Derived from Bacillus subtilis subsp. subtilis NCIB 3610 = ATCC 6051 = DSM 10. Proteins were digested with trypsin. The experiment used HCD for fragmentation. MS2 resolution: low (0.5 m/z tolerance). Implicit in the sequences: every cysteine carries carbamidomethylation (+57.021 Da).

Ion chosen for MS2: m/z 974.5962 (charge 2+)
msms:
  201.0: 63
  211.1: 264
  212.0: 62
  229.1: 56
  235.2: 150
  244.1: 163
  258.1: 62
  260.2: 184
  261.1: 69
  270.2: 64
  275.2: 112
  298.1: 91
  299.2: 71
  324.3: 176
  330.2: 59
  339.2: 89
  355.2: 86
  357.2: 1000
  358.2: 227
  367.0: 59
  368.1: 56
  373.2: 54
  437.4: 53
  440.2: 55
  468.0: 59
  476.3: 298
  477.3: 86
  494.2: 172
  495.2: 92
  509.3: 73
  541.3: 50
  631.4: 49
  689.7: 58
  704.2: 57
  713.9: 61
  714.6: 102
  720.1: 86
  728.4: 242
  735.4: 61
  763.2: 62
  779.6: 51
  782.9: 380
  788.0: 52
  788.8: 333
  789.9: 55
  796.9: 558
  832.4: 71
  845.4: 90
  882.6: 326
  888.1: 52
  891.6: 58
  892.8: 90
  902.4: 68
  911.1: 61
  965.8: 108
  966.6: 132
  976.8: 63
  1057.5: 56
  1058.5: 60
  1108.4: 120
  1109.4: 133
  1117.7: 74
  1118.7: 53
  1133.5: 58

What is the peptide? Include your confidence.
{"GKPLIIIRPESLHHPLK": "confident"}

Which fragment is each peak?
260.2 = y2+, 339.2 = y3-H2O+, 357.2 = y3+, 358.2 = y3+ M+1, 476.3 = y4-H2O+, 494.2 = y4+, 509.3 = b5+, 631.4 = y5+, 735.4 = b7+, 796.9 = b14++, 891.6 = b8+, 965.8 = p-H2O++, 1057.5 = y9+, 1117.7 = b10+, 1118.7 = b10+ M+1

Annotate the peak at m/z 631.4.
You are looking at y5+ at m/z 631.4, which corresponds to the last 5 residues (HHPLK), charge 1+.

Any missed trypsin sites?
No missed cleavages.

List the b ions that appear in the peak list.
b5, b7, b8, b10 and b14.

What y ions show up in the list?
y2, y3, y4, y5 and y9.